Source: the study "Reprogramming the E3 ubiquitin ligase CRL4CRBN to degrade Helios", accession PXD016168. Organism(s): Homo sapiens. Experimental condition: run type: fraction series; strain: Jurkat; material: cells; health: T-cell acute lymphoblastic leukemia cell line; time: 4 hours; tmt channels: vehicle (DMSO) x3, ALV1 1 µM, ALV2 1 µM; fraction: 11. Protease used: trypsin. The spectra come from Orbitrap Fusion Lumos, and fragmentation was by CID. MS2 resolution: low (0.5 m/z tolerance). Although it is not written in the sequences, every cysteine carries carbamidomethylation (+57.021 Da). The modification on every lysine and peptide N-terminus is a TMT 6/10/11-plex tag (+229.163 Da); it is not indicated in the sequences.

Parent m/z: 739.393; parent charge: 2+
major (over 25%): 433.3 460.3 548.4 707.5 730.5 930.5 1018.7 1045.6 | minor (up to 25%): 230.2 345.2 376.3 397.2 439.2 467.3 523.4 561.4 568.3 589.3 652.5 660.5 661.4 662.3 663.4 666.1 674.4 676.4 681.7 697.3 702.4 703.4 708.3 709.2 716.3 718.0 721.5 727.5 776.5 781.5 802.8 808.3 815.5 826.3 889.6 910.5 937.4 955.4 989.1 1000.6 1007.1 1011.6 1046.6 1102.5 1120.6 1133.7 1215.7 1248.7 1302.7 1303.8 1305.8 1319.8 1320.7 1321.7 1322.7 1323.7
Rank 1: DDQ(deam)LLDDGK
Estimated confidence: firm, 99%
Modifications: deamidation on Q3
Calculated mass: 1476.7713 Da
Share of listed intensity explained: 60%
Bonds covered: 8 of 8
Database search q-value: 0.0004
Organism: Homo sapiens
Neutral mass: 1476.771 Da
Order taken from the database: none
Peak assignments: 345.2 b1; 376.3 y1; 433.3 y2; 460.3 b2; 548.4 y3; 561.4 a3; 589.3 b3; 663.4 y4; 674.4 a4; 702.4 b4; 703.4 b4 isotope; 730.5 precursor-H2O^2+; 776.5 y5; 815.5 b5; 889.6 y6; 930.5 b6; 1000.6 y7-H2O; 1018.7 y7; 1045.6 b7; 1046.6 b7 isotope; 1102.5 b8; 1133.7 y8